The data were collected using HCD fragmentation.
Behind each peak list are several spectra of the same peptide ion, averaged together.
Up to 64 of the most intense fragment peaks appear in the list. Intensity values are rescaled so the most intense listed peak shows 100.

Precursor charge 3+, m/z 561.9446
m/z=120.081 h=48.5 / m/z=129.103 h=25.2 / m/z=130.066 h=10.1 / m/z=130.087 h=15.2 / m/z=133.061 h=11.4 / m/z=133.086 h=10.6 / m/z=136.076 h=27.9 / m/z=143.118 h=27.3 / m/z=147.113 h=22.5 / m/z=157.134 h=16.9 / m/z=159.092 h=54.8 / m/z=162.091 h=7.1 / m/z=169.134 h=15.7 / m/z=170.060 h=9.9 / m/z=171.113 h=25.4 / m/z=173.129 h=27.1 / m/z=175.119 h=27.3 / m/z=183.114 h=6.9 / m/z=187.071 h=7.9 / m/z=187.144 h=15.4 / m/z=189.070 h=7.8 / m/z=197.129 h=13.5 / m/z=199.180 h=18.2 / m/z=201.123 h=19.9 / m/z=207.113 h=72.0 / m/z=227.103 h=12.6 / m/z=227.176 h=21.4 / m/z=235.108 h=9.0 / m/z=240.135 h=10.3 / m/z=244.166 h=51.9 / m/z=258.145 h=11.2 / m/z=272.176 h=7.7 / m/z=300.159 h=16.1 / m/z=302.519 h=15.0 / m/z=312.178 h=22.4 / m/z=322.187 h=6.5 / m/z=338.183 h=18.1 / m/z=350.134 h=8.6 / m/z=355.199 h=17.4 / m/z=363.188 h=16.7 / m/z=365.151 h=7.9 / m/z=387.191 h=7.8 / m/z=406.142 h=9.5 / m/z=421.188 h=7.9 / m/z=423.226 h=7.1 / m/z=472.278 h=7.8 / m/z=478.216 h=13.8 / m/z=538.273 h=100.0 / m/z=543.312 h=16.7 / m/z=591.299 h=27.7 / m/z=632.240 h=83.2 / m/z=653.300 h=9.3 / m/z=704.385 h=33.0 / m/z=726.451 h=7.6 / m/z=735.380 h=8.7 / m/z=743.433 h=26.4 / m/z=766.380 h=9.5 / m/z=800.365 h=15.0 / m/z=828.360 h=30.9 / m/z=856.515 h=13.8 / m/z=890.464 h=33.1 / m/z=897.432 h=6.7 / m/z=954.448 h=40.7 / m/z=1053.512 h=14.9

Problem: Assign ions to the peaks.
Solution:
y1 +R: 175.119
y2 +H: 312.178
y4 +PE: 538.273
y5 +D: 653.300
y6 +L: 766.380
y7 +M: 897.432
y8 +G: 954.448
y9 +V: 1053.512
b2 +IS: 201.123
b3 +G: 258.145
b2-18: 183.114
b3-18: 240.135
a2: 173.129
int(GLE): 300.159
int(SGLE): 387.191

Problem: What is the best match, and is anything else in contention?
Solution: ISGLEMVGMLDPEHR 0.99